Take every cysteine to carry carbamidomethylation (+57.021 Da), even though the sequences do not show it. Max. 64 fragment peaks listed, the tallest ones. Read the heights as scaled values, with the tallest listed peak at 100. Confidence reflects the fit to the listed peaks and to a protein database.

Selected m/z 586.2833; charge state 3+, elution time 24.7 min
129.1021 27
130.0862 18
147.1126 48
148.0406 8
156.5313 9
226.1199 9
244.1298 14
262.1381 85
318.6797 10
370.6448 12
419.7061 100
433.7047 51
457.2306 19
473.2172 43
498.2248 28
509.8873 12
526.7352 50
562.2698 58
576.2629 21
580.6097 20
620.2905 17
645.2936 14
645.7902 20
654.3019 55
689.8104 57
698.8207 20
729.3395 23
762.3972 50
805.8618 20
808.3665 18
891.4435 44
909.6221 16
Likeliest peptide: RYHQSGHEGVSSAVDK (prob. 0.99)
Chemical formula: C73H113N25O26
Matched intensity: 65%
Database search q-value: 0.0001
Source protein: CD151 antigen (Cd151, O35566)
Protein positions: 133-148
Stretches of unproven order: R1-H3, Q4-G6, S11-A13
Annotated peaks: y2 (262.1381) | b13-H2O^2 (689.8104) | b5-H2O (654.3019) | b7^2 (433.7047) | b9^2 (526.7352) | y8 (762.3972) | y1 (147.1126) | y9 (891.4435) | b8^2 (498.2248) | y1-H2O (129.1021) | b6 (729.3395) | b10^2 (576.2629) | b13^2 (698.8207) | b15^2 (805.8618) | parent-NH3^3 (580.6097) | b3 (457.2306) | y1-NH3 (130.0862) | y2-H2O (244.1298)

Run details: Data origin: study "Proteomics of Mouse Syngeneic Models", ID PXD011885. Material from Mus musculus was analysed. Ten commonly used mouse syngeneic tumor models were characterised by proteomics, alongside genomics and transcriptomics, to compare them with human tumors for immuno-oncology model selection. Cells grown in vitro and tumors grown in immunocompetent strain-matched mice were split into membrane-enriched and soluble fractions. These runs are membrane fractions, one per model. Sample conditions: strain: 4T1; tumor type: breast cancer; extract: membrane-enriched fraction. Peptides were generated by digestion with trypsin. Fragmentation was carried out by HCD, with Q Exactive as the instrument.